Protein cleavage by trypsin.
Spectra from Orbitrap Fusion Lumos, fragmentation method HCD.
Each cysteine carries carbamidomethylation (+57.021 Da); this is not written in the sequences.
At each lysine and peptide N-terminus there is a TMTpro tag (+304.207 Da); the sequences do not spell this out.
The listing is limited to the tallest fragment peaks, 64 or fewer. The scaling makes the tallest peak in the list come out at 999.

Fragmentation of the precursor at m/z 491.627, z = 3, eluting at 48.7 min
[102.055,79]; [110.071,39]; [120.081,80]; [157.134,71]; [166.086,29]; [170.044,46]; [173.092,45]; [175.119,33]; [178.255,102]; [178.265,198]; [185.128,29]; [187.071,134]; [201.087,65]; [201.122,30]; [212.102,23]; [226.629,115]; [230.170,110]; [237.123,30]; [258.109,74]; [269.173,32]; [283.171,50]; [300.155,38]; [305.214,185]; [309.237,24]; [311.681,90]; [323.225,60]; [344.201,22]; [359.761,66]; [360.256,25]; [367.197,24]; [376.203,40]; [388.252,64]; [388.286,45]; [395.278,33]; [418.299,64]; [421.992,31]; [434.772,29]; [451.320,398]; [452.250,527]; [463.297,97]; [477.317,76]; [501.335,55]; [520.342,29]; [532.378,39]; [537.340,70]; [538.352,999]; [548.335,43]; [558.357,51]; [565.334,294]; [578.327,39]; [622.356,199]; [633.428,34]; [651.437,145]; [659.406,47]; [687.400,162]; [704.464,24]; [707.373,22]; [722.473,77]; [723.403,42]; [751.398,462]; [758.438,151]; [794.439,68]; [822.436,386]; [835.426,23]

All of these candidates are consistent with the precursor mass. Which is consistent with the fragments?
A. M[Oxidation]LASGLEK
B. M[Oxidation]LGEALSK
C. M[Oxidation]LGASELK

B
For the b and y ions, the match counts are 4 for A, 9 for B and 4 for C.

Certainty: 0.99
Assigned peaks: 102.055 = Imm-E, 157.134 = internal AL-28, 173.092 = internal EA-28, 185.128 = internal AL, 187.071 = internal GE, 201.087 = internal EA, 201.122 = internal LS, 258.109 = internal GEA, 300.155 = internal LGE, 305.214 = intact tag, 451.320 = y1, 452.250 = b1, 501.335 = b2-64, 520.342 = y2-18, 537.340 = a2, 538.352 = y2, 558.357 = b3-64, 565.334 = b2, 622.356 = b3, 633.428 = y3-18, 651.437 = y3, 687.400 = b4-64, 704.464 = y4-18, 722.473 = y4, 723.403 = a4, 751.398 = b4, 758.438 = b5-64, 794.439 = a5, 822.436 = b5